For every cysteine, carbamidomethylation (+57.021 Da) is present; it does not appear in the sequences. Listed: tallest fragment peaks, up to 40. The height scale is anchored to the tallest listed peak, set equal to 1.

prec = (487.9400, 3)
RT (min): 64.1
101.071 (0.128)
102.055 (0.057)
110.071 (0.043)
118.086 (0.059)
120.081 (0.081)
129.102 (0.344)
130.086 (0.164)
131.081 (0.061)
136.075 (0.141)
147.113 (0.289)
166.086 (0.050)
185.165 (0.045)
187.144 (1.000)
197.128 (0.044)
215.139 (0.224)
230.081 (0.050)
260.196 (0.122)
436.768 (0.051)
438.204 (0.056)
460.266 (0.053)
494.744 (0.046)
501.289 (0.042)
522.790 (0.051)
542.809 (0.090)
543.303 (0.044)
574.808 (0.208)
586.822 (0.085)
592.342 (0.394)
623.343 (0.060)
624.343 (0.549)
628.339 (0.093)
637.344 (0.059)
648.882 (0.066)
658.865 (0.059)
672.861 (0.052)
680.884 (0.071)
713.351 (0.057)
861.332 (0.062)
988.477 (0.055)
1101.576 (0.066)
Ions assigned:
101.071 → immonium Q
102.055 → immonium E
129.102 → y(1)-H2O
130.086 → y(1)-NH3
147.113 → y(1)
187.144 → y(3) 2+
197.128 → b(2)-H2O
215.139 → b(2)
260.196 → y(2)
436.768 → y(7) 2+
501.289 → y(8) 2+
542.809 → y(9)-CH4SO 2+
574.808 → y(9) 2+
592.342 → y(10)-CH4SO 2+
624.343 → y(10) 2+
648.882 → y(11)-CH4SO 2+
680.884 → y(11) 2+
Likeliest peptide: TLVM(ox)EQRSQILK [confident]
Modified residues: oxidation on M4
Formula: C62H112N18O20S
Monoisotopic mass: 1460.8021 Da
Matched intensity: 73%
Bond coverage: 8 of 11
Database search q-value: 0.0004
Protein's organism: Homo sapiens
Measured neutral mass: 1460.798 Da

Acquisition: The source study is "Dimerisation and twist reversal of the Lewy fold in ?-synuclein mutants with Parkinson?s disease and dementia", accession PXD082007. The material is from Homo sapiens. Conditions of this sample: material: brain; extract: sarkosyl-insoluble fraction; method: label-free LC-MS/MS, Q Exactive Plus. The digestion used trypsin. Peptides were fragmented with HCD.